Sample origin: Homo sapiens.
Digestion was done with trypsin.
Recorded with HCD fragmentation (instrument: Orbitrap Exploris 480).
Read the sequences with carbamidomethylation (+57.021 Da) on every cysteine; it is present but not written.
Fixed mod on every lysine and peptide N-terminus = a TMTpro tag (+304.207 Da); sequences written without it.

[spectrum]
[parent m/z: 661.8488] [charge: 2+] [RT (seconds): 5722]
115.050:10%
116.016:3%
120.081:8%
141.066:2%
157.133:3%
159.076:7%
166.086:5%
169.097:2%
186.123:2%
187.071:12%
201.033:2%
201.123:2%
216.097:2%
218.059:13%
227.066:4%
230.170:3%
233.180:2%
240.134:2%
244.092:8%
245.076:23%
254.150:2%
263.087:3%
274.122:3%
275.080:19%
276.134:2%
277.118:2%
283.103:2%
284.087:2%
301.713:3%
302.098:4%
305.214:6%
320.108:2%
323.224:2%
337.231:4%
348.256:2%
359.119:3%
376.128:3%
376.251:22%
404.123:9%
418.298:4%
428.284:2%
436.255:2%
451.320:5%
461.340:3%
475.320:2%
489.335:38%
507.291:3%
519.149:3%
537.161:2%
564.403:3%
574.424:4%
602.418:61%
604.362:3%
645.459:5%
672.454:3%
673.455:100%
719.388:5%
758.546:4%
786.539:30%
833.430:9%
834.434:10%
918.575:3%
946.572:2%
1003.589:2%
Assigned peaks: 263.087 y2 +ED, 320.108 y3 +G, 537.161 y5 +CG, 376.251 b1 +A, 489.335 b2 +L, 602.418 b3 +L, 673.455 b4 +A, 786.539 b5 +L, 946.572 b6 +C, 1003.589 b7 +G, 245.076 y2-H2O, 302.098 y3-H2O, 359.119 y4-H2O, 519.149 y5-H2O, 348.256 a1, 461.340 a2, 574.424 a3, 645.459 a4, 758.546 a5, 918.575 a6, 115.050 internal GG, 159.076 internal GE-CO, 187.071 internal GE, 218.059 internal CG, 244.092 internal GGE, 274.122 internal LC, 275.080 internal CGG, 404.123 internal CGGE, 305.214 intact tag
Assignment: ALLALCGGED (99%)
Chemical formula: C50[13C]7H96N12[15N]2O19S
Bonds covered: 8 of 9
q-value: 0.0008
Protein match: Annexin A6 (ANXA6, P08133)
Protein positions: 664-673
Organism: Homo sapiens